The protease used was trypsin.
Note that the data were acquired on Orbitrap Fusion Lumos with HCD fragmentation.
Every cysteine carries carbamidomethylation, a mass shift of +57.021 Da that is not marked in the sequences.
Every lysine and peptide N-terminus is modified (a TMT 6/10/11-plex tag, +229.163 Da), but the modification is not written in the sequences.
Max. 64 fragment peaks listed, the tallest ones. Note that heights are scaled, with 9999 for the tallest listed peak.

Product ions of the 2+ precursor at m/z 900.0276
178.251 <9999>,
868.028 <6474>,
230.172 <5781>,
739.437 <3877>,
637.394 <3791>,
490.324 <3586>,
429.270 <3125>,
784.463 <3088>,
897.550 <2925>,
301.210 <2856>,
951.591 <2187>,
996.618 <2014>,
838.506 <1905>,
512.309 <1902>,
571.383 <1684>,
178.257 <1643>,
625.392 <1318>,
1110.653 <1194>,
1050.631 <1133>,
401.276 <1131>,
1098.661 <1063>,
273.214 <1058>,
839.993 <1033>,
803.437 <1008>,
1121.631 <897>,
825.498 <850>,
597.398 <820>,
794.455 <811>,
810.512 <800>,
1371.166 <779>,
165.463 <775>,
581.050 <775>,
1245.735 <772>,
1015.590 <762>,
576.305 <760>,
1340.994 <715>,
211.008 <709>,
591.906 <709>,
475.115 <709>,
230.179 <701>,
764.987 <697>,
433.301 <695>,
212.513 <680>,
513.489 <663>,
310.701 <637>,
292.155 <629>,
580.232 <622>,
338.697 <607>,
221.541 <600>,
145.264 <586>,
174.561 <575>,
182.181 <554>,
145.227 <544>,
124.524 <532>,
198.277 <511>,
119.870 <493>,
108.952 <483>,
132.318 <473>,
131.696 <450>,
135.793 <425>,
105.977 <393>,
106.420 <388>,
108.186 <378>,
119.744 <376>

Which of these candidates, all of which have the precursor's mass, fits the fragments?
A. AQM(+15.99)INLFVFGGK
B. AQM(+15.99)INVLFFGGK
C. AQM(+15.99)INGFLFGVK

B, AQM(+15.99)INVLFFGGK. Totals of matched b and y ions: 9 for A, 12 for B and 6 for C.

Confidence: high, 99%
What each peak is:
ion	m/z
whole tag	230.172
a1	273.214
b1	301.210
a2	401.276
b2	429.270
y2	433.301
y3	490.324
b3-CH4SO	512.309
b3	576.305
b4-CH4SO	625.392
y4	637.394
b5-CH4SO	739.437
y5	784.463
b5	803.437
b6-CH4SO	838.506
parent-CH4SO²⁺	868.028
y6	897.550
b7-CH4SO	951.591
y7	996.618
b7	1015.590
b8-CH4SO	1098.661
y8	1110.653
b9-CH4SO	1245.735